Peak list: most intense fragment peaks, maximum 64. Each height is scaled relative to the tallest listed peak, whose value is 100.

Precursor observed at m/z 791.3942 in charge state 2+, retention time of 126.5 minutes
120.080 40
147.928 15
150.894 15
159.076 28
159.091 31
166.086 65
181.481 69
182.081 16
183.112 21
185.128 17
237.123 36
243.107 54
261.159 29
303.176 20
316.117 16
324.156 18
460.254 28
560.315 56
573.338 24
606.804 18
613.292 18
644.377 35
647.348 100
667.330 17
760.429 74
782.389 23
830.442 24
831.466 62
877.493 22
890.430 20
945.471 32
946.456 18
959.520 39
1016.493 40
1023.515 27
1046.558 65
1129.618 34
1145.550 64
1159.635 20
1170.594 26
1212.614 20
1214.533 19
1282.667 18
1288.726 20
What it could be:
1) LFAQLAGEDAEISAF	very high, 99%
Modified residues: none
Elemental formula: C72H108N16O24
Calculated monoisotopic mass: 1580.7722 Da
Error: +1.0 ppm
From protein: Calpain-2 catalytic subunit (CAPN2, P17655)
Protein positions: 537-551
Protein's organism: Homo sapiens
Neutral mass: 1580.774 Da
Termini: one end was not made by the enzyme
Stretches of unproven order: L1-F2, A3-Q4, G7-E8
Marked peaks:
120.080 40 Imm-F
147.928 15 unassigned
150.894 15 unassigned
159.076 28 unassigned
159.091 31 unassigned
166.086 65 y1
181.481 69 unassigned
182.081 16 unassigned
183.112 21 unassigned
185.128 17 unassigned
237.123 36 y2
243.107 54 unassigned
261.159 29 b2
303.176 20 unassigned
316.117 16 internal EDA
324.156 18 y3
460.254 28 b4
560.315 56 unassigned
573.338 24 b5
606.804 18 unassigned
613.292 18 unassigned
644.377 35 b6
647.348 100 unassigned
667.330 17 unassigned
760.429 74 unassigned
782.389 23 p-H2O^2
830.442 24 b8
831.466 62 unassigned
877.493 22 unassigned
890.430 20 unassigned
945.471 32 b9
946.456 18 unassigned
959.520 39 unassigned
1016.493 40 b10
1023.515 27 unassigned
1046.558 65 unassigned
1129.618 34 unassigned
1145.550 64 b11
1159.635 20 unassigned
1170.594 26 unassigned
1212.614 20 unassigned
1214.533 19 unassigned
1282.667 18 unassigned
1288.726 20 unassigned

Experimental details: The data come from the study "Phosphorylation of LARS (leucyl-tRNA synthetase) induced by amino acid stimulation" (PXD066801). The sample derives from Homo sapiens. Sample details: strain: HEK293T; material: cells; genotype: overexpression of FLAG-tagged LARS; extract: anti-FLAG affinity purification, in-gel digest of LARS band. Proteins were cut into peptides with trypsin. The peptides were measured on Orbitrap Eclipse.